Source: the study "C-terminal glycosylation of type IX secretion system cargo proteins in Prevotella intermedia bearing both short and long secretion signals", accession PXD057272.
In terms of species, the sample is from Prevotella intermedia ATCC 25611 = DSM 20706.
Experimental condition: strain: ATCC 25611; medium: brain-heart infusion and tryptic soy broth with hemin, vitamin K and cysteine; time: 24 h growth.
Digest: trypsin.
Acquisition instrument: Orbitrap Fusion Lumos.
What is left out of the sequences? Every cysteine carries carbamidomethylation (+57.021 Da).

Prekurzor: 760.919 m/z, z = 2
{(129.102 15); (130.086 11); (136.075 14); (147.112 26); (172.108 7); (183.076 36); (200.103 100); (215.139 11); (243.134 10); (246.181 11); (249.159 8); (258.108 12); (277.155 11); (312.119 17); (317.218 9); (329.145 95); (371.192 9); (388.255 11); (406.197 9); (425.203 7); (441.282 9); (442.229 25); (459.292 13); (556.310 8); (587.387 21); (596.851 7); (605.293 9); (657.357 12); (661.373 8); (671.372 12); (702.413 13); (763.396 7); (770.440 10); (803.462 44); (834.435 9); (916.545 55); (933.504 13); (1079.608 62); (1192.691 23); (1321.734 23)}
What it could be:
  AQELYLTDKAAAVK 99%
Monoisotopic mass: 1519.8246 Da
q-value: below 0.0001
Observed mass: 1519.823 Da
Residues the ladder does not order: A1-Q2
Annotated peaks: 200.103 -> b2, 329.145 -> b3, 1079.608 -> y10, 916.545 -> y9, 803.462 -> y8, 183.076 -> b2-NH3, 147.112 -> y1, 442.229 -> b4, 1321.734 -> y12, 1192.691 -> y11, 587.387 -> y6, 312.119 -> b3-NH3, 129.102 -> y1-H2O, 136.075 -> immonium Y, 702.413 -> y7, 459.292 -> y5, 258.108 -> internal-QE, 246.181 -> y2, 388.255 -> y4, 277.155 -> internal-LY, 130.086 -> y1-NH3, 215.139 -> internal-LT, 243.134 -> internal-EL, 371.192 -> internal-QEL, 605.293 -> b5, 317.218 -> y3, 406.197 -> internal-ELY, 249.159 -> internal-LY-CO, 661.373 -> y12^2, 172.108 -> a2, 425.203 -> b4-NH3, 596.851 -> y11^2